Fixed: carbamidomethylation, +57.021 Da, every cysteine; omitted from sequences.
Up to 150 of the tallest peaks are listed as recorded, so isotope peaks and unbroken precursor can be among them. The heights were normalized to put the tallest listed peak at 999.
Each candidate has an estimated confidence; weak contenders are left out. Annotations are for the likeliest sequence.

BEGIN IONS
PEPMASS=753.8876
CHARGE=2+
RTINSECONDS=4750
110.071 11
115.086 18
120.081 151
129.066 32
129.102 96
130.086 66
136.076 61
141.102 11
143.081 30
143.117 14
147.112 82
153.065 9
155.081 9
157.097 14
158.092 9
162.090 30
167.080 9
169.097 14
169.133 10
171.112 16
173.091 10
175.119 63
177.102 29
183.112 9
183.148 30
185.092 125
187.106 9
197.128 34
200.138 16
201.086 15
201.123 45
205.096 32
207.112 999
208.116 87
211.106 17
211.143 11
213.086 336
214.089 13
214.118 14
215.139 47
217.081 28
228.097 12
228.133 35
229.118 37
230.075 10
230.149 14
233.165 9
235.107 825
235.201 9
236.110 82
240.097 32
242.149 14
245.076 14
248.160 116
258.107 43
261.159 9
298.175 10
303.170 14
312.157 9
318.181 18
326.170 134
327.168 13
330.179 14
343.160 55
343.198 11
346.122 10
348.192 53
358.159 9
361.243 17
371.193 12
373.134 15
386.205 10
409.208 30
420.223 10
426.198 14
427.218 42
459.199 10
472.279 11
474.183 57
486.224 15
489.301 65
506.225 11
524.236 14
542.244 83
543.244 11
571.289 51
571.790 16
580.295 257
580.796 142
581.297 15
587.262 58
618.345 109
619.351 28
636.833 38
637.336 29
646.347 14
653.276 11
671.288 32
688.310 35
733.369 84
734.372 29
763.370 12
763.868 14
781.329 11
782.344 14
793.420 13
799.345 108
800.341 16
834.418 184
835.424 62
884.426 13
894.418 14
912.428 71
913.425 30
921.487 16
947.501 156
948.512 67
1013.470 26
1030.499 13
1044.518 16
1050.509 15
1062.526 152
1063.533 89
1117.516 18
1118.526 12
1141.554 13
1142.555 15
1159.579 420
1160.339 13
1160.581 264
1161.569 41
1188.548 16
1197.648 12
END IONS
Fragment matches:
147.112 y1
248.160 y2
361.243 y3
489.301 y4
618.345 y5
733.369 y6
834.418 y7
947.501 y8
1062.526 y9
1159.579 y10
580.295 y10^2
636.833 y11^2
235.107 b2
348.192 b3
129.102 y1-H2O
130.086 y1-NH3
230.149 y2-H2O
472.279 y4-NH3
1044.518 y9-H2O
1142.555 y10-NH3
571.289 y10-H2O^2
330.179 b3-H2O
207.112 a2
183.148 internal LP-CO
185.092 internal PD-CO
197.128 internal LT-H2O
201.123 internal DL-CO
211.143 internal LP
213.086 internal PD
215.139 internal LT
217.081 internal TD
229.118 internal DL
233.165 internal FL-CO
240.097 internal EQ-H2O
242.149 internal QI
245.076 internal DE
258.107 internal EQ
261.159 internal FL
326.170 internal LPD
343.198 internal QIT
346.122 internal TDE
371.193 internal EQI
373.134 internal DEQ
427.218 internal PDLT
474.183 internal TDEQ
542.244 internal PDLTD
671.288 internal PDLTDE
120.081 Imm-F
208.116 a2+i
214.089 internal PD+i
236.110 b2+i
543.244 internal PDLTD+i
571.790 y10-H2O^2+i
580.796 y10^2+i
581.297 y10^2+2i
619.351 y5+i
637.336 y11^2+i
734.372 y6+i
835.424 y7+i
948.512 y8+i
1063.533 y9+i
1160.581 y10+i
Possible peptides:
#1 SFLPDLTDEQITK, 0.99
Modifications: none
Molecular formula: C67H107N15O24
Calculated monoisotopic mass: 1505.7613 Da
Precursor error: -0.5 ppm
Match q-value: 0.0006
Specificity: one end was not made by the enzyme
Residues the ladder does not order: S1-F2

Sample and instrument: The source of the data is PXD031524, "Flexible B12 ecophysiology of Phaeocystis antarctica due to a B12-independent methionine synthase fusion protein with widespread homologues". The sample comes from Phaeocystis antarctica. enzyme=trypsin. The instrument used was Q Exactive.